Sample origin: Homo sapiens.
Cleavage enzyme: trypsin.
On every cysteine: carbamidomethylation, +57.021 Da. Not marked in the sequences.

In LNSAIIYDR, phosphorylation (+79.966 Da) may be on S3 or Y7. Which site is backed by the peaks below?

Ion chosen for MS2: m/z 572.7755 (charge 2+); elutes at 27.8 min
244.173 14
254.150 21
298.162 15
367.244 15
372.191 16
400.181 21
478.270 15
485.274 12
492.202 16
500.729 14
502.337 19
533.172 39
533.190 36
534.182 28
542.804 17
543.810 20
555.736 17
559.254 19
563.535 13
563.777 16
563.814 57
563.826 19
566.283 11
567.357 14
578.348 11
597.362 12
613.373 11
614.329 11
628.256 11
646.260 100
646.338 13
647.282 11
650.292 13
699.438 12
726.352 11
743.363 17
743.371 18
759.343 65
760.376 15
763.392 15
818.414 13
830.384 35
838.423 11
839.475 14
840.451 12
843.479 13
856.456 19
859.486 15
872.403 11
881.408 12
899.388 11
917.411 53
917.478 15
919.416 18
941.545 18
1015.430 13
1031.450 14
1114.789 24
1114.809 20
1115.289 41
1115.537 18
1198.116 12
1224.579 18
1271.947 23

Y7 carries the modification: LNSAIIY[+79.9663]DR. The observation of y3 at 533.172, y4 at 646.260 and y5 at 759.343 is consistent with Y7 and inconsistent with S3.

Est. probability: 99%
Fragment annotation: 646.260 y4, 759.343 y5, 917.411 y7, 533.172 y3, 830.384 y6, 563.777 prec-H2O^2, 1031.450 y8, 899.388 y7-H2O, 628.256 y4-H2O